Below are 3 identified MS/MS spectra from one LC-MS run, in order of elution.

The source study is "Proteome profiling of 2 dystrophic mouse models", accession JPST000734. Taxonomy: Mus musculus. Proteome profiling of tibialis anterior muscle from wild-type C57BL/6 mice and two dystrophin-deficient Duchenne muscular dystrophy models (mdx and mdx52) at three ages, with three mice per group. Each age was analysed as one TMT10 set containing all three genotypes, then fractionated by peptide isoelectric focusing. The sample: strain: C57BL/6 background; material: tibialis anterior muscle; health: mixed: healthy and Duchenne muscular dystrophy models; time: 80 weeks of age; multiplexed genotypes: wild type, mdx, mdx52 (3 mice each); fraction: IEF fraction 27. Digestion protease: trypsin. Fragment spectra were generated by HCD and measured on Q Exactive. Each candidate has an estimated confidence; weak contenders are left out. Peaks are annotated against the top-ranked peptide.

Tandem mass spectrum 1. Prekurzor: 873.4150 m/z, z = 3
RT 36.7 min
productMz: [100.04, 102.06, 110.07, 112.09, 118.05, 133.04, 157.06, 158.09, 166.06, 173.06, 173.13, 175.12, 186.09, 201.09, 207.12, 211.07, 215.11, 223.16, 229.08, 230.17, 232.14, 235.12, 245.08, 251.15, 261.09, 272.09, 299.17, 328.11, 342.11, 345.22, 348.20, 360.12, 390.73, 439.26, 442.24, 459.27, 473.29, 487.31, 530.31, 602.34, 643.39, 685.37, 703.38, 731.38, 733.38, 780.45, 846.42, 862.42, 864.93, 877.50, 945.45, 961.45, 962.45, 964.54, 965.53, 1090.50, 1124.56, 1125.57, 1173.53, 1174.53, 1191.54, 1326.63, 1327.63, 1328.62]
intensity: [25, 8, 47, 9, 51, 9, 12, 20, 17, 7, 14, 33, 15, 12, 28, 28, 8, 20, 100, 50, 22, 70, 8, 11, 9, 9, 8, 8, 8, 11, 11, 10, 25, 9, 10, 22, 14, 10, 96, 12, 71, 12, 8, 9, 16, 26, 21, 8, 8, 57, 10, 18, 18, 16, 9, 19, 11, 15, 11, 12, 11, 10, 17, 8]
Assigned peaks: 102.06 [imm. E], 110.07 [imm. H], 112.09 [imm. R-NH3], 133.04 [imm. C(cam)], 158.09 [y1-NH3], 175.12 [y1], 186.09 [int(AN)], 207.12 [int(PH-CO)], 215.11 [y2-NH3], 223.16 [int(HI-CO)], 230.17 [intact tag], 232.14 [y2], 235.12 [int(PH)], 245.08 [int(DE)], 251.15 [int(HI)], 261.09 [int(ME)], 299.17 [int(IAN)], 345.22 [y3], 348.20 [int(PHI)], 390.73 [y7(2+)], 439.26 [y8(2+)], 442.24 [y4-NH3], 459.27 [y4], 530.31 [y5], 643.39 [y6], 780.45 [y7], 846.42 [b4], 877.50 [y8], 961.45 [b5], 962.45 [b5 M+1], 964.54 [y9], 1090.50 [b6], 1124.56 [y10], 1125.57 [y10 M+1], 1173.53 [b7-H2O], 1174.53 [b7-H2O M+1], 1191.54 [b7], 1326.63 [y12], 1327.63 [y12 M+1]
Likeliest peptide: [TMT6plex]-QMEK[Succinyl]DETVSDC[Carbamidomethyl]SPHIANIGR at M+2 (confidence 0.90)
PTMs: a TMT 6/10/11-plex tag on the N-terminus, succinylation on K4 and carbamidomethylation on C11
Cleavages seen: 15 of 19
Species: Mus musculus
Precursor neutral mass: 2617.223 Da (M+2 peak)

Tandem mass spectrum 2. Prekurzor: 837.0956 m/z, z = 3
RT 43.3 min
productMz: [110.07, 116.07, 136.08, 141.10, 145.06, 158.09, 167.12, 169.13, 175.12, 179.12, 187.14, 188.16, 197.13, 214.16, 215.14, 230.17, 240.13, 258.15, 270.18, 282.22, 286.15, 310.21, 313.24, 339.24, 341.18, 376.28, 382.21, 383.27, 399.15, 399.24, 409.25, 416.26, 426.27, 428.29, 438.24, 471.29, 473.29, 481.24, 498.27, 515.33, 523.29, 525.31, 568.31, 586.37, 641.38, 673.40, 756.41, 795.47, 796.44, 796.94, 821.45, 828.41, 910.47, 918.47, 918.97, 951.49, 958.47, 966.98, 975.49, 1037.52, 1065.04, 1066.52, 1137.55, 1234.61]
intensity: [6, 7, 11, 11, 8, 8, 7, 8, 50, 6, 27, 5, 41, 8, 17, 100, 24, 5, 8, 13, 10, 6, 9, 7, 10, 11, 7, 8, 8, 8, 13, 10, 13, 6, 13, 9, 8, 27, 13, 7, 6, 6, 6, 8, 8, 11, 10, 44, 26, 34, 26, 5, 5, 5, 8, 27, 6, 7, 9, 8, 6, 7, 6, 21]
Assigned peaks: 136.08 [imm. Y], 158.09 [y1-NH3], 175.12 [y1], 230.17 [intact tag], 240.13 [int(SAV-H2O)], 258.15 [int(SAV)], 286.15 [y2-NH3], 399.15 [int(PADD)], 399.24 [y3-NH3], 416.26 [y3], 515.33 [y4], 586.37 [y5], 673.40 [y6], 951.49 [y8], 1066.52 [y9], 1137.55 [y10], 1234.61 [y11]
Likeliest peptide: [TMT6plex]-TLMLNEDK[Succinyl]PADDYSAVLQR at M+1 (confidence 0.85)
PTMs: a TMT 6/10/11-plex tag on the N-terminus and succinylation on K8
Cleavages seen: 9 of 18
Species: Mus musculus
Precursor neutral mass: 2508.265 Da (M+1 peak)

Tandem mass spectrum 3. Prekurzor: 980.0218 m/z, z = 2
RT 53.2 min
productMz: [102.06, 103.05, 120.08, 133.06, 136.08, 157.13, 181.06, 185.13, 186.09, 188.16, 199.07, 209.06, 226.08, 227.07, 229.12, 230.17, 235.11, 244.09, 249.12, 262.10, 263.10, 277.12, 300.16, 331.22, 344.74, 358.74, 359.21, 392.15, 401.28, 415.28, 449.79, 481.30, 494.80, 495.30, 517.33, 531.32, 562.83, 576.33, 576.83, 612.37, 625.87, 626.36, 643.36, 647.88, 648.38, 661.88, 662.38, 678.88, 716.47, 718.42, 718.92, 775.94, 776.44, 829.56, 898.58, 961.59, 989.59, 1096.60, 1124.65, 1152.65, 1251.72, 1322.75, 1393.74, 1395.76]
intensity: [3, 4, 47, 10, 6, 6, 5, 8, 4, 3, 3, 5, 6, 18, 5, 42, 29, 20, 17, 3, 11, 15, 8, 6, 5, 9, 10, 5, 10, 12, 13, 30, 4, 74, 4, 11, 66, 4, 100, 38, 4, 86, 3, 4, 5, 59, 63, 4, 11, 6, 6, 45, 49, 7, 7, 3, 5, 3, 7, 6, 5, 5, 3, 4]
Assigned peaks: 102.06 [imm. E], 120.08 [imm. F], 133.06 [y1], 136.08 [imm. Y], 230.17 [intact tag], 244.09 [y2-H2O], 262.10 [y2], 300.16 [int(ALD)], 331.22 [a1], 359.21 [b1], 392.15 [y3-NH3], 626.36 [b6(2+)], 661.88 [b7(2+)], 662.38 [b7(2+) M+1], 716.47 [b2], 718.42 [b8(2+)], 718.92 [b8(2+) M+1], 775.94 [b9(2+)], 776.44 [b9(2+) M+1], 829.56 [b3], 961.59 [a4], 989.59 [b4], 1124.65 [a5], 1152.65 [b5], 1251.72 [b6], 1322.75 [b7]
Likeliest peptide: [TMT6plex]-EK[TMT6plex]LC[Carbamidomethyl]YVALDFEN (confidence 0.99)
PTMs: a TMT 6/10/11-plex tag on the N-terminus, a TMT 6/10/11-plex tag on K2 and carbamidomethylation on C4
Mass error: +3.3 ppm
Cleavages seen: 11 of 11
Precursor neutral mass: 1958.029 Da